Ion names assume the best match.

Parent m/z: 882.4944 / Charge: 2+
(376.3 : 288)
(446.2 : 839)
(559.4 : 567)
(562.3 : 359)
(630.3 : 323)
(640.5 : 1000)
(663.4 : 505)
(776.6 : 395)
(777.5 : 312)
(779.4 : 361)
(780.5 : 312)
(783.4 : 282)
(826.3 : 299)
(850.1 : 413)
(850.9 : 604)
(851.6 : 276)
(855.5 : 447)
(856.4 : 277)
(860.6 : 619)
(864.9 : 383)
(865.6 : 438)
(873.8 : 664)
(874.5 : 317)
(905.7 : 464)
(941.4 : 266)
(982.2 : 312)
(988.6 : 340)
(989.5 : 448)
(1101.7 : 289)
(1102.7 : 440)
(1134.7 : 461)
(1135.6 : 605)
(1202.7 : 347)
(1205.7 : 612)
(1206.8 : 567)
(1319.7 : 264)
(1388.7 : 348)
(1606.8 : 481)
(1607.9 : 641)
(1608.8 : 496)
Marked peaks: 376.3 (y_1) | 446.2 (b_2) | 559.4 (b_3) | 562.3 (y_3) | 630.3 (b_4) | 663.4 (y_4) | 776.6 (y_5) | 873.8 (parent-H2O(2+)) | 874.5 (parent-NH3(2+)) | 905.7 (y_6) | 988.6 (b_7) | 1101.7 (b_8) | 1134.7 (y_8) | 1202.7 (b_9) | 1205.7 (y_9) | 1206.8 (y_9+i) | 1388.7 (b_11)
Peptide candidates:
1) [+229.1629]-SEIATQELTGEK[+229.1629] - 0.99
Monoisotopic mass: 1762.9718 Da | Error: +1.4 ppm | Matched intensity: 44% | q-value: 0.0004 | Protein: Microtubule-actin cross-linking factor 1, isoforms 1/2/3/4/5 (MACF1, Q9UPN3) | Species: Homo sapiens | Stretches of unproven order: S1-E2, T5-Q6, G10-E11

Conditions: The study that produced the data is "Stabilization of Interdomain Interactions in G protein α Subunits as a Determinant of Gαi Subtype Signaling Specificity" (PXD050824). This sample is of Homo sapiens origin. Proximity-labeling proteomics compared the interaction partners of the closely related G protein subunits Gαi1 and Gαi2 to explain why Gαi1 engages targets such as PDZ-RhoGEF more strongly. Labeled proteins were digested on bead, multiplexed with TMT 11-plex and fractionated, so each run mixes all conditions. On-bead tryptic digestion of proximity-labeled proteins, TMT 11-plex labeling, high-pH reversed-phase fractionation into eight fractions; nanoLC C18 50 cm, Orbitrap Fusion with multinotch SPS-MS3 quantitation. Enzyme: trypsin. Spectra from Orbitrap Fusion, fragmentation method CID. Fragment tolerance: 0.5 m/z.